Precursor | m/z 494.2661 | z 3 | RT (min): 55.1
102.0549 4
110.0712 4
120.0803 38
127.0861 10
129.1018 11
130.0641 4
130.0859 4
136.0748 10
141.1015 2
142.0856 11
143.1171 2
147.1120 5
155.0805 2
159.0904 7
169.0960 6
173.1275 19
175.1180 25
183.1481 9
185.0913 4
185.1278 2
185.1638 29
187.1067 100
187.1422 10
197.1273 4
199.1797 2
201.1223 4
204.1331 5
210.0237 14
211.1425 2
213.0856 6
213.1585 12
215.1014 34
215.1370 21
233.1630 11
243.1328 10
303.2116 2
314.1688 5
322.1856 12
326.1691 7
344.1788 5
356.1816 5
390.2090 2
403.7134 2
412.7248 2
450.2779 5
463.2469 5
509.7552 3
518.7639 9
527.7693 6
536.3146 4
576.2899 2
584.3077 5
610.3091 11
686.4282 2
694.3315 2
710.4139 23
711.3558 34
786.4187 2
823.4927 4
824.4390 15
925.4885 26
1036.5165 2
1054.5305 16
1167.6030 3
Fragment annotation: y1 +R (175.1180) | y2 +K (303.2116) | y3 +F (450.2779) | y4 +C(+57.02) (610.3091) | y5 +T (711.3558) | y5 2+ (356.1816) | y6 +L (824.4390) | y6 2+ (412.7248) | y7 +T (925.4885) | y7 2+ (463.2469) | y8 +E (1054.5305) | y8 2+ (527.7693) | y9 +L (1167.6030) | y9 2+ (584.3077) | b2 +DV (215.1014) | b3 +V (314.1688) | y5-NH3 (694.3315) | y6-H2O 2+ (403.7134) | y8-H2O (1036.5165) | y8-H2O 2+ (518.7639) | a2 (187.1067) | VL-CO internal (185.1638) | TL-CO internal (187.1422) | TL-H2O internal (197.1273) | VL internal (213.1585) | TL internal (215.1370) | LE internal (243.1328) | LET-H2O internal (326.1691) | LET internal (344.1788) | imm E (102.0549) | imm F (120.0803)
Ranking:
#1 DVVLETLTC(+57.02)FKR - firm
Modifications: carbamidomethylation on C9
Theoretical neutral mass: 1479.7756 Da
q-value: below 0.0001
Taxon: Phaeodactylum tricornutum
Precursor neutral mass: 1479.776 Da

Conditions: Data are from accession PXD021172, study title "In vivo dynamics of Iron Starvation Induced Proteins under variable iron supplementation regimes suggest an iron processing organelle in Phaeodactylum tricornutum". Biological source: Phaeodactylum tricornutum. Experimental condition: material: cells. The digesting enzyme was trypsin. Instrument = Q Exactive Plus.